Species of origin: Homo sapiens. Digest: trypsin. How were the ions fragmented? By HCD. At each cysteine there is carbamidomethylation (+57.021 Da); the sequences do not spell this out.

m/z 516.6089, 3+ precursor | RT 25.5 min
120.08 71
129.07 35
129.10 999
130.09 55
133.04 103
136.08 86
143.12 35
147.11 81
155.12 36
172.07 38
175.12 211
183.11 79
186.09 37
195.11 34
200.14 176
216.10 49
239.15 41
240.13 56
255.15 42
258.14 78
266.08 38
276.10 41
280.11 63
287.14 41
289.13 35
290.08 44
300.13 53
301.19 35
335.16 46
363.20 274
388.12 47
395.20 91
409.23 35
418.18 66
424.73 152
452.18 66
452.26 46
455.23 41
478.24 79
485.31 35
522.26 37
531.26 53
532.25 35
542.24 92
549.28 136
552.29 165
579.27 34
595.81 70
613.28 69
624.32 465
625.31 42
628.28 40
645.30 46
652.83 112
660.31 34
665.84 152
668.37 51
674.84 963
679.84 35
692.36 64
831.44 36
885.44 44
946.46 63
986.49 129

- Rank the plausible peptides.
  AKTGGAVDRLTDTSR, confident

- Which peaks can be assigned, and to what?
    129.07 int GA
  175.12 y1
  183.11 b2-NH3
  186.09 int GGA
  200.14 b2
  216.10 int TGG
  287.14 int TGGA
  301.19 b3
  363.20 y3
  424.73 y7++
  579.27 y5
  595.81 y11++
  624.32 y12++
  665.84 y13-H2O++
  674.84 y13++
  692.36 y6
  946.46 y8-NH3

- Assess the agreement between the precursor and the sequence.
  A theoretical m/z of 516.6094 puts the error at -0.9 ppm.